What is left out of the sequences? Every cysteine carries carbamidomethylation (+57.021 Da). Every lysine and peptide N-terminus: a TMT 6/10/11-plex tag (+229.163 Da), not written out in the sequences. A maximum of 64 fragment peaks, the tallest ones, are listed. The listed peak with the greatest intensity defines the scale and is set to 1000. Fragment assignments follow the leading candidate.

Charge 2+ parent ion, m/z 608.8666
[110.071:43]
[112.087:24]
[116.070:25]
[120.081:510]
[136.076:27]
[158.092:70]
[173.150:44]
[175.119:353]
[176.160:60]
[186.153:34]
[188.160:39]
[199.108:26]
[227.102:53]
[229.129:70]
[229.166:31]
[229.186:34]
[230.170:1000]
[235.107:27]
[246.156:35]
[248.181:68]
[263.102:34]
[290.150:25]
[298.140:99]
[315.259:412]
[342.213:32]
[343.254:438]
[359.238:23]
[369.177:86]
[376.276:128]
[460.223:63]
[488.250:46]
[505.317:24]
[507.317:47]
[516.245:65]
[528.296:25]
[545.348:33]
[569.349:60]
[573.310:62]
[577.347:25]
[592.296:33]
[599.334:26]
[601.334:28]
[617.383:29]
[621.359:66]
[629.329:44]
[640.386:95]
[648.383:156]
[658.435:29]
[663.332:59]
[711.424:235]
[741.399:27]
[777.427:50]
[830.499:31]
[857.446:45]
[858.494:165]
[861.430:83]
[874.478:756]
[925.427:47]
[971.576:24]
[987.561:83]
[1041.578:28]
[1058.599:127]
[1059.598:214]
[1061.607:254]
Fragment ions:
- 175.12: y1 +R
- 246.16: y2 +A
- 359.24: y3 +L
- 577.35: y5 +AF
- 648.38: y6 +A
- 777.43: y7 +E
- 874.48: y8 +P
- 343.25: b1 +L
- 569.35: b3 +PE
- 640.39: b4 +A
- 711.42: b5 +A
- 858.49: b6 +F
- 971.58: b7 +L
- 158.09: y1-NH3
- 229.13: y2-NH3
- 342.21: y3-NH3
- 857.45: y8-NH3
- 315.26: a1
- 830.50: a6
- 199.11: internal PE-CO
- 227.10: internal PE
- 290.15: internal AAF
- 298.14: internal PEA
- 369.18: internal PEAA
- 516.25: internal PEAAF
- 629.33: internal PEAAFL
- 112.09: imm(R-NH3)
- 120.08: imm(F)
- 230.17: cleaved tag
Candidate peptides:
1) LPEAAFLAR | very high, 99%
Modifications: only the fixed ones
Chemical formula: C54[13C]4H94N13[15N]O14
Error: +0.7 ppm
Matched intensity: 71%
Backbone bonds with an ion: 8 of 8
Protein match: Coatomer subunit beta' (Copb2, O35142)
Protein positions: 751-759
Taxon: Rattus norvegicus
Measured neutral mass: 1215.719 Da

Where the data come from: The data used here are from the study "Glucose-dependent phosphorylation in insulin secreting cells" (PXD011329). Sample origin: Rattus norvegicus. RIPA lysis, TCEP reduction, iodoacetamide alkylation, methanol/chloroform precipitation, trypsin/LysC digestion, TMT10plex labelling and pooling, TiO2 phosphopeptide enrichment; nano RP-LC MS/MS on an LTQ Orbitrap Elite with C18 PepMap columns. Sample details: strain: INS-1E; material: cell lysate; medium: Krebs-Ringer bicarbonate HEPES buffer; multiplexed conditions: high glucose 16.7 mM and low glucose 2.5 mM at 5, 30 and 60 min. Proteins were proteolysed with trypsin. The mass spectrometer was LTQ Orbitrap Elite.